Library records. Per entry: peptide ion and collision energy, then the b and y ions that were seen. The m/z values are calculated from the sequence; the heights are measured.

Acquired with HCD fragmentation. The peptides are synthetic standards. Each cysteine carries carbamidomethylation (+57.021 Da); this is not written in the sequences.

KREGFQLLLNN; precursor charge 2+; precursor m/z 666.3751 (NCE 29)
133.061=23 [y1]
247.104=91 [y2]
285.203=5 [b2]
360.188=34 [y3]
373.701=6 [b6++]
414.246=3 [b3]
430.243=64 [b7++]
471.267=2 [b4]
486.785=100 [b8++]
543.327=55 [b9++]
586.356=8 [y5]
600.348=57 [b10++]
618.336=8 [b5]
714.414=1 [y6]
746.394=22 [b6]
859.478=42 [b7]
972.562=71 [b8]
1085.647=62 [b9]
1199.690=7 [b10]
1203.648=2 [y10]

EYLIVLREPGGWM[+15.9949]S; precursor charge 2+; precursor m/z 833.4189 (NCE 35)
106.050=3 [y1]
253.085=18 [y2]
293.113=100 [b2]
406.197=47 [b3]
439.165=3 [y3]
519.281=11 [b4]
618.350=6 [b5]
650.260=19 [y6]
887.535=16 [b7]
935.404=13 [y8]
1016.578=9 [b8]
1048.488=20 [y9]
1147.556=19 [y10]
1170.652=4 [b10]
1227.673=10 [b11]
1260.641=8 [y11]
1373.725=3 [y12]
1413.753=3 [b12]

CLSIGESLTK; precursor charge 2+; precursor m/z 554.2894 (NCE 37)
147.113=21 [y1]
248.160=54 [y2]
274.122=40 [b2]
361.154=45 [b3]
361.245=22 [y3]
374.216=1 [y7++]
448.277=46 [y4]
531.260=1 [b5]
577.319=8 [y5]
634.341=90 [y6]
747.425=25 [y7]
834.457=100 [y8]
947.541=8 [y9]
961.466=1 [b9]

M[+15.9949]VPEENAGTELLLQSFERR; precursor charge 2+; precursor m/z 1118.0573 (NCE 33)
175.119=24 [y1]
331.220=22 [y2]
344.164=5 [b3]
581.341=4 [y9++]
696.386=6 [y11++]
724.896=6 [y12++]
760.415=8 [y13++]
817.436=24 [y14++]
822.422=6 [y6]
881.958=32 [y15++]
995.005=100 [y17++]
1044.540=19 [y18++]
1161.674=8 [y9]

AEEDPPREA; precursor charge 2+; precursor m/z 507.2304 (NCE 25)
201.087=55 [b2]
219.098=1 [y2]
285.156=21 [y5++]
330.130=11 [b3]
342.669=1 [y6++]
375.199=3 [y3]
398.185=4 [b7++]
407.190=6 [y7++]
445.157=19 [b4]
462.707=3 [b8++]
471.712=3 [y8++]
472.251=11 [y4]
542.209=2 [b5]
569.304=100 [y5]
639.262=1 [b6]
684.331=21 [y6]
795.363=4 [b7]
813.374=38 [y7]
924.406=1 [b8]
942.416=1 [y8]

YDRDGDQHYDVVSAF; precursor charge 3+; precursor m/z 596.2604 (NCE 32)
166.086=52 [y1]
237.123=9 [y2]
279.098=1 [b2]
324.155=1 [y3]
435.199=1 [b3]
494.199=15 [b8++]
550.226=1 [b4]
575.731=9 [b9++]
633.245=100 [b10++]
682.779=42 [b11++]
722.274=10 [b6]
732.313=7 [b12++]
775.829=5 [b13++]
811.348=3 [b14++]
850.333=6 [b7]
987.391=4 [b8]
1150.455=1 [b9]
1265.482=1 [b10]
1364.550=1 [b11]

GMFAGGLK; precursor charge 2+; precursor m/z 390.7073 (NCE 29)
147.113=14 [y1]
189.069=14 [b2]
260.197=7 [y2]
296.676=3 [y6++]
317.218=7 [y3]
336.138=3 [b3]
374.240=39 [y4]
445.277=50 [y5]
592.345=100 [y6]
723.386=1 [y7]

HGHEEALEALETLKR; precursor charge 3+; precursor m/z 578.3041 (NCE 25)
175.119=14 [y1]
195.088=31 [b2]
331.138=33 [b6++]
380.240=13 [y6++]
387.680=23 [b7++]
415.758=26 [y7++]
452.201=100 [b8++]
487.720=89 [b9++]
517.346=32 [y4]
544.262=10 [b10++]
646.388=73 [y5]
661.269=36 [b6]
701.383=22 [y12++]
759.472=49 [y6]
769.912=71 [y13++]
774.353=11 [b7]
798.423=50 [y14++]
830.509=37 [y7]
903.396=25 [b8]
959.552=24 [y8]
974.433=25 [b9]